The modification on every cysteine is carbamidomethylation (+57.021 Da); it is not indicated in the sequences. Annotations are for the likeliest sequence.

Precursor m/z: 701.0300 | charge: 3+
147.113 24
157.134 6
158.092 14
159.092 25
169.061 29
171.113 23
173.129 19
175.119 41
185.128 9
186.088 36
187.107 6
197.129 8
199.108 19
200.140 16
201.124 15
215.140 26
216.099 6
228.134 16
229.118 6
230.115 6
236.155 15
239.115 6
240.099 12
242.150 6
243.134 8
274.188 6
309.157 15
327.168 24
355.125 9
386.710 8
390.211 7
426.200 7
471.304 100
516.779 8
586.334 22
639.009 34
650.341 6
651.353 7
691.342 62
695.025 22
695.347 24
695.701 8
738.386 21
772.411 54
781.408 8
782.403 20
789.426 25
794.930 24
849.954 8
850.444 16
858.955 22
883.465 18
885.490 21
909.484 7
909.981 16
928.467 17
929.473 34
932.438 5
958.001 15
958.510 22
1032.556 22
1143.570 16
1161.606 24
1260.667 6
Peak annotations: 175.119 y1 +R, 471.304 y4 +PAK, 236.155 y4²⁺, 586.334 y5 +D, 772.411 y6 +W, 386.710 y6²⁺, 885.490 y7 +L, 1032.556 y8 +F, 516.779 y8²⁺, 1161.606 y9 +E, 1260.667 y10 +V, 738.386 y12²⁺ +NT, 794.930 y13²⁺ +L, 858.955 y14²⁺ +Q, 909.484 y15²⁺ +T, 958.001 y16²⁺ +P, 639.009 y16³⁺, 186.088 b2 +AN, 849.954 y14-H2O²⁺, 850.444 y14-NH3²⁺, 169.061 b2-NH3, 158.092 a2, 695.025 precursor-NH3³⁺, 171.113 int PT-CO, 173.129 int TV-CO, 199.108 int PT, 200.140 int AK, 201.124 int TV, 216.099 int NT, 228.134 int LN, 229.118 int VE, 230.115 int TQ, 242.150 int QL, 309.157 int PTQ-H2O, 327.168 int PTQ, 159.092 imm W, 909.981 y15²⁺ 13C, 958.510 y16²⁺ 13C
Suggested sequence: ANPTQLNTVEFLWDPAKR at M+1, more likely than not; alternatively ANPTQ(deam)LNTVEFLWDPAKR, less likely
Source protein: Alpha-globin transcription factor CP2 (TFCP2, Q12800)
Protein positions: 165-182

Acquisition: The analysed material came from Homo sapiens. Sample details: strain: K562; material: cultured cells; fraction: SCX fraction 4; method: Q Exactive, label-free. The enzyme used for digestion was trypsin. Fragmentation = HCD.